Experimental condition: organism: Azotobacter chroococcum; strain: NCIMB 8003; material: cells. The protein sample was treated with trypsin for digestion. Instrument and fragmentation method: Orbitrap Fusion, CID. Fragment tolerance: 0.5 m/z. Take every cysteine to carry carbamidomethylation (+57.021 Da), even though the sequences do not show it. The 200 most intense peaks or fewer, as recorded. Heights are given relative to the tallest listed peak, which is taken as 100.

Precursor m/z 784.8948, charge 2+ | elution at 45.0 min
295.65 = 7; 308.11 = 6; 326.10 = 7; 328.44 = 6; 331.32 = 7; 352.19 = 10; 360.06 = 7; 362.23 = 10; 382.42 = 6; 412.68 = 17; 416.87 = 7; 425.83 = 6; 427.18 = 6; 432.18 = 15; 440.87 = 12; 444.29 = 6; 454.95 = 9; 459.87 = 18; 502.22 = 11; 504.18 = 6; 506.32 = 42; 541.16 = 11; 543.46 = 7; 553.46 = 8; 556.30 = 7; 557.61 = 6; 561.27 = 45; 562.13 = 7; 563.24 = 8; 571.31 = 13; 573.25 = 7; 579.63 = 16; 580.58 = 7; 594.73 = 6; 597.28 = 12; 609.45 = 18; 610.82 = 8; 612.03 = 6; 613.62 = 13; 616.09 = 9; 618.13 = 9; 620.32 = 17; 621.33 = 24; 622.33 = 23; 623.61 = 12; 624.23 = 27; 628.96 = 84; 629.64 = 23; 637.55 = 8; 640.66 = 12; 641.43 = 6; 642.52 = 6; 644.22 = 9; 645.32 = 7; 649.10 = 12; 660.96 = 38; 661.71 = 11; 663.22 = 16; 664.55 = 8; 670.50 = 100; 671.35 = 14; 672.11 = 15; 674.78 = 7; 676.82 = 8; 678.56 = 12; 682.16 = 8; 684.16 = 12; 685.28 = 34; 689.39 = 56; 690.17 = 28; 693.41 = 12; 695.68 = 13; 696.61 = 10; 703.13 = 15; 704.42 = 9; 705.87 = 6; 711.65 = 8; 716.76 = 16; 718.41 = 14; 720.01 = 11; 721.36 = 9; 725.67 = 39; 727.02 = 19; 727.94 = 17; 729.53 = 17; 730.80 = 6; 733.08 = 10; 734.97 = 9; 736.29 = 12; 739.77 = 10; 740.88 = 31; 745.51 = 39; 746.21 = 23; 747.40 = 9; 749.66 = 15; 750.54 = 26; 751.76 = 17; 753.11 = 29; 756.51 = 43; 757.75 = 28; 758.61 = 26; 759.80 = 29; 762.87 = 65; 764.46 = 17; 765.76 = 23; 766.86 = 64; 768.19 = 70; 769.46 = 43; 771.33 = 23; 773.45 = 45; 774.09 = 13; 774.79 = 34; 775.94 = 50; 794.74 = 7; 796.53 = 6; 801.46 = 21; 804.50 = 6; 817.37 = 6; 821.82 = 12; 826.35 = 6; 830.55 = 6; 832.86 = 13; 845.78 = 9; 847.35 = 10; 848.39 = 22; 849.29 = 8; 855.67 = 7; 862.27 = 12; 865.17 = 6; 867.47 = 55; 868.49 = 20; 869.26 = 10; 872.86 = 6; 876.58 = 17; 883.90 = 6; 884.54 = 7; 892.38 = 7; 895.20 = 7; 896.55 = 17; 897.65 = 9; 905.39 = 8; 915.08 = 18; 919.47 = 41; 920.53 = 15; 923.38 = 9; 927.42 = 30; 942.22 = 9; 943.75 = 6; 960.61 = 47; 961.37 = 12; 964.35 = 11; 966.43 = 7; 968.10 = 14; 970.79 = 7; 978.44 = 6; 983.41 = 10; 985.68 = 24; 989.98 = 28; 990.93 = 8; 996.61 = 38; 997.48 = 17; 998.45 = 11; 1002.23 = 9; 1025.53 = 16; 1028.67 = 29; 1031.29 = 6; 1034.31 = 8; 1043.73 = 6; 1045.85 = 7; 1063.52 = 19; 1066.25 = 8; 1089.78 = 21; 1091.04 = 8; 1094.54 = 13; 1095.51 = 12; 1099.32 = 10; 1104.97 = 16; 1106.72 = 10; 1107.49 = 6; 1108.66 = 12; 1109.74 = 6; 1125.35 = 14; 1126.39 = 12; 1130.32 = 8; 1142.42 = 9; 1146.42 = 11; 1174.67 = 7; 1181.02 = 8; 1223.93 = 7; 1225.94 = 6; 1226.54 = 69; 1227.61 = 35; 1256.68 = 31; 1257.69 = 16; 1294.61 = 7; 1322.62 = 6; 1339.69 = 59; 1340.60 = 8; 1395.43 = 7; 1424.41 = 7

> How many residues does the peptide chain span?
It contains 13 residues.

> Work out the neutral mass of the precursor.
A neutral mass of 1567.775 Da follows from (m/z − 1.00728) × 2.

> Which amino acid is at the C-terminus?
K, lysine.

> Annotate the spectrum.
b3-NH3 326.10, b4-NH3 427.18, b4 444.29, y4 506.32, b5-NH3 556.30, b5 573.25, y5 621.33, y11^2+ 670.50, precursor-H2O^2+ 775.94, b7 801.46, y7 867.47, y7 M+1 868.49, y8-H2O 978.44, y8 996.61, y8 M+1 997.48, b9 1063.52, y10 1226.54, y10 M+1 1227.61, b11 1294.61, y11-NH3 1322.62, y11 1339.69, y11 M+1 1340.60

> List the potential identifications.
- TQLTEEVFDCAKK: almost certain

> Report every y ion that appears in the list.
y4, y5, y7, y8, y10 and y11.

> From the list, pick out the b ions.
b4, b5, b7, b9 and b11.